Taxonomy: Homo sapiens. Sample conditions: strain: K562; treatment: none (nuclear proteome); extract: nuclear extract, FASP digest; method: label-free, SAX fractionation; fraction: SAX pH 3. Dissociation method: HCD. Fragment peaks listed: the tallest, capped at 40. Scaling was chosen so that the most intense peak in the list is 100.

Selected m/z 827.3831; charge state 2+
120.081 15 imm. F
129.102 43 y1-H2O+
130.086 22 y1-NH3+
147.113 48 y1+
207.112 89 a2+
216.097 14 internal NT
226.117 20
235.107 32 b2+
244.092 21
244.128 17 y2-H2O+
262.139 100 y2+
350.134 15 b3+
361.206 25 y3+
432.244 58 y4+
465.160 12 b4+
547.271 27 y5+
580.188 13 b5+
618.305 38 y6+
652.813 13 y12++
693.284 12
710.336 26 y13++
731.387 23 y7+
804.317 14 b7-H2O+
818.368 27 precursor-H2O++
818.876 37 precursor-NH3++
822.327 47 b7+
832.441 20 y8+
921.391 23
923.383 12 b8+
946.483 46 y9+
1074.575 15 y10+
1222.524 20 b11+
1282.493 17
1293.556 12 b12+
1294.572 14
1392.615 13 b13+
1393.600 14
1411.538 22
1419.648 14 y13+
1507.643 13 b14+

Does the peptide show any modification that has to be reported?
No, none.

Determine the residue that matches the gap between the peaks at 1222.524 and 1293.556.
The difference is 71.032, which corresponds to alanine (A), residue mass 71.037.

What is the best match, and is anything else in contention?
SFDDDKNTLADAVDK - 99%

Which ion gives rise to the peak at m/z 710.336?
The peak at m/z 710.336 belongs to y13++, i.e. the last 13 residues (DDDKNTLADAVDK), charge 2+.

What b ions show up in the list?
b2, b3, b4, b5, b7, b8, b11, b12, b13 and b14.